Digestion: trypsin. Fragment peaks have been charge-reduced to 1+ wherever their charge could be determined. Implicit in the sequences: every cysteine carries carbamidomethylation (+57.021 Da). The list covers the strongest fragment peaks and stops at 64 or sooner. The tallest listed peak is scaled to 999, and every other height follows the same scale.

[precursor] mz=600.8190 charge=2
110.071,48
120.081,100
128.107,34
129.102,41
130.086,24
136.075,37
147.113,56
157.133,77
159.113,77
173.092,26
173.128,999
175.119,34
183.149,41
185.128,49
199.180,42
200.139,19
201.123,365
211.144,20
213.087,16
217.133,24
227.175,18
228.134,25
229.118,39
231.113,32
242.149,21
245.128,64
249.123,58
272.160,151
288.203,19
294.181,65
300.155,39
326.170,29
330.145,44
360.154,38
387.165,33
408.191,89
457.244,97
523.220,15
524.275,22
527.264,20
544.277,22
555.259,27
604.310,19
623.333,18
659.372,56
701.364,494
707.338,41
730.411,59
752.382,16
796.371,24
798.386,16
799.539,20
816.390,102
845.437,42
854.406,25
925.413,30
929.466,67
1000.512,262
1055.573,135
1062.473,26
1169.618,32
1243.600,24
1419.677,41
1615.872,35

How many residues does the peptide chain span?
The peptide is 10 residues long.

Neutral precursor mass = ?
1199.623 Da; that is (m/z − 1.00728) times 2.

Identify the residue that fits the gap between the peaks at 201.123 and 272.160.
Here the gap is 71.037, a match for alanine (A) with its residue mass of 71.037.

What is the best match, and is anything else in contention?
SIALDPFYFK, probability 0.99

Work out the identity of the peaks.
imm. F at 120.081, y1-H2O at 129.102, y1-NH3 at 130.086, imm. Y at 136.075, y1 at 147.113, internal IA-CO at 157.133, a2 at 173.128, internal IA at 185.128, b2 at 201.123, internal DP at 213.087, internal PF-CO at 217.133, internal LD at 229.118, internal PF at 245.128, b3 at 272.160, y2 at 294.181, internal ALD at 300.155, internal LDP at 326.170, internal DPF at 360.154, internal PFY at 408.191, y3 at 457.244, internal DPFY at 523.220, internal PFYF at 555.259, y4 at 604.310, y5 at 701.364, y6-H2O at 798.386, y6 at 816.390, y7 at 929.466, y8 at 1000.512

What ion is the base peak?
The peak at m/z 173.128 is a2: the first 2 residues (SI), charge 1+, minus CO.

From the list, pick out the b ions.
b2 and b3.